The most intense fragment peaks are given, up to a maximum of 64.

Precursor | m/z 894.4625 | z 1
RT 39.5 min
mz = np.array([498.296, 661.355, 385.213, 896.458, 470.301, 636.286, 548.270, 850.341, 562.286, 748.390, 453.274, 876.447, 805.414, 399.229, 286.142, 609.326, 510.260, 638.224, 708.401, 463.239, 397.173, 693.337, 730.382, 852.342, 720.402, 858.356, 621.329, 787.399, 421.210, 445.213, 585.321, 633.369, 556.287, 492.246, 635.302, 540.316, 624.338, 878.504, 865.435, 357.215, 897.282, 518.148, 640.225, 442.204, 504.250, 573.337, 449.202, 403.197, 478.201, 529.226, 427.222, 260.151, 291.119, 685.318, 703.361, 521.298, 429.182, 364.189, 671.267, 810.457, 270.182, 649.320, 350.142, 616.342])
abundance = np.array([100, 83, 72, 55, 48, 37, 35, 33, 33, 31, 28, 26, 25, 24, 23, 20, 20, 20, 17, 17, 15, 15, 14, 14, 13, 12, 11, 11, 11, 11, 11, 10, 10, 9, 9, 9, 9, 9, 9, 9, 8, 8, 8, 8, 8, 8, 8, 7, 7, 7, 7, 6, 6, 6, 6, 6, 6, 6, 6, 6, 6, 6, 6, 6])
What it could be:
- GEVVLYSGA [99%]
Chemical formula: C40H63N9O14
Share of listed intensity explained: 50%
Protein: Valine--tRNA ligase (VARS1, P26640)
Residues: 205-213
Fragment ions:
286.142,b3
357.215,a4
364.189,LYS internal
385.213,b4
397.173,y4
421.210,LYSG internal
470.301,a5
492.246,y5-H2O
498.296,b5
510.260,y5
609.326,y6
633.369,a6
661.355,b6
708.401,y7
720.402,a7
730.382,b7-H2O
748.390,b7
787.399,b8-H2O
805.414,b8
876.447,prec-H2O

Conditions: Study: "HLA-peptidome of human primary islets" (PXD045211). The sample is from Homo sapiens. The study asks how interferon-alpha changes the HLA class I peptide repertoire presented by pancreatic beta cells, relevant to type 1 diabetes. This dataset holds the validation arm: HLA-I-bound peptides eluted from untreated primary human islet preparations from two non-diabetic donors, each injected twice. Experimental condition: material: pancreatic islets; clinical group: non-diabetic donor; treatment: none (untreated); extract: HLA class I-bound peptides (W6/32 immunoprecipitation). Proteolytic digestion was not part of the sample preparation. For these measurements the instrument was timsTOF SCP.